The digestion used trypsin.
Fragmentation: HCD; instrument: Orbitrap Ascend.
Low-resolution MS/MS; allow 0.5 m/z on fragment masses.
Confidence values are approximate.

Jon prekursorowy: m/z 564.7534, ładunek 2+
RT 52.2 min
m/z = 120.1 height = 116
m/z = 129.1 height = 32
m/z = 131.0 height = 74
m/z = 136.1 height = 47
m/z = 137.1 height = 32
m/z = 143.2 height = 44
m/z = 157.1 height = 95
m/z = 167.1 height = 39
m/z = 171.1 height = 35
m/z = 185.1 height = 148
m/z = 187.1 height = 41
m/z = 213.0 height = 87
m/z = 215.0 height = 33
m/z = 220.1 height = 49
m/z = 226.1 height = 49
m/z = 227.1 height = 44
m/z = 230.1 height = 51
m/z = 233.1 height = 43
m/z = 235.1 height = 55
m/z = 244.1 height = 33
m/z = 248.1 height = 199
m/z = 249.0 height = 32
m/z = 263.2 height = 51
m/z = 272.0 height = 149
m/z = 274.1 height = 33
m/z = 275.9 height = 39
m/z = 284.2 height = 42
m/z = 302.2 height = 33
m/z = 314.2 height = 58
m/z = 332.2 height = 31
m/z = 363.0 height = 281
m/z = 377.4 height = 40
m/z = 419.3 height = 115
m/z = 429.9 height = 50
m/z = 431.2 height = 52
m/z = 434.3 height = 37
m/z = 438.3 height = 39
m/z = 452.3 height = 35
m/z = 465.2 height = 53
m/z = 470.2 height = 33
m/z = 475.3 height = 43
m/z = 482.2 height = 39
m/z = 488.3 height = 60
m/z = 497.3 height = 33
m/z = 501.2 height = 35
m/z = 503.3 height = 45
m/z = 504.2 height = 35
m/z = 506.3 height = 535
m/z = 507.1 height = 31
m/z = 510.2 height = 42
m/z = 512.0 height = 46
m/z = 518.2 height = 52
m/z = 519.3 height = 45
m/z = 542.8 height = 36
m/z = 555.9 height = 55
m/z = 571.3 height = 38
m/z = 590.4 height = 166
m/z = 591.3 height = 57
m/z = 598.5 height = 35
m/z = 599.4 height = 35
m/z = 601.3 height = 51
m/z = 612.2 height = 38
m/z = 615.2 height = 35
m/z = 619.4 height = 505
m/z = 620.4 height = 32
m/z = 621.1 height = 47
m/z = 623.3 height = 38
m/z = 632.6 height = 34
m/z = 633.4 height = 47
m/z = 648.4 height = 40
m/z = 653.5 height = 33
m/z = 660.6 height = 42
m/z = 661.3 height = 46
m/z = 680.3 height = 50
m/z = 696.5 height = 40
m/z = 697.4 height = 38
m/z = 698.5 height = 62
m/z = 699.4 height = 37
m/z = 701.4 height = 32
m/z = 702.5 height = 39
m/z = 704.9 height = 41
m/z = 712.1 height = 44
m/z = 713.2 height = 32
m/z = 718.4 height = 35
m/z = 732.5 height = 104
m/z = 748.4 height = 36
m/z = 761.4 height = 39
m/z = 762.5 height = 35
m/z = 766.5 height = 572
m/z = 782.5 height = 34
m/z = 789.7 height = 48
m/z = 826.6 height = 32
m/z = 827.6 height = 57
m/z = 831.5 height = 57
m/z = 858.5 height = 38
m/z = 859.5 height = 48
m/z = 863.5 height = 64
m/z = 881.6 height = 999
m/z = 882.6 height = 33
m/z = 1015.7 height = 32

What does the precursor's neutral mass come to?
Using (m/z − 1.00728) × 2, the mass is 1127.492 Da.

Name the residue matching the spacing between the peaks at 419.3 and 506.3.
The match is serine (S): gap 87.0, residue mass 87.0.

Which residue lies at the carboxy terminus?
Arginine, symbol R.

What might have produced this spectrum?
SC[Carbamidomethyl]DFLSSFR[Label:13C(6)15N(4)] (near certain, 99%)

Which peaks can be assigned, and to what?
120.1 [imm(F)], 167.1 [y1-H2O], 185.1 [y1], 220.1 [a2], 230.1 [b2-H2O], 248.1 [b2], 314.2 [y2-H2O], 332.2 [y2], 363.0 [b3], 419.3 [y3], 488.3 [y4-H2O], 506.3 [y4], 510.2 [b4], 601.3 [y5-H2O], 619.4 [y5], 620.4 [y5 iso1], 623.3 [b5], 766.5 [y6], 881.6 [y7], 882.6 [y7 iso1]

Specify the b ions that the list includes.
b2, b3, b4 and b5.

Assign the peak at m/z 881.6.
The peak at m/z 881.6 is assigned to y7, which represents the last 7 residues (DFLSSFR), charge 1+.

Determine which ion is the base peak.
Ion: y7. m/z: 881.6. Corresponds to the last 7 residues (DFLSSFR), charge 1+.

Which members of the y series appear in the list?
y1, y2, y3, y4, y5, y6 and y7.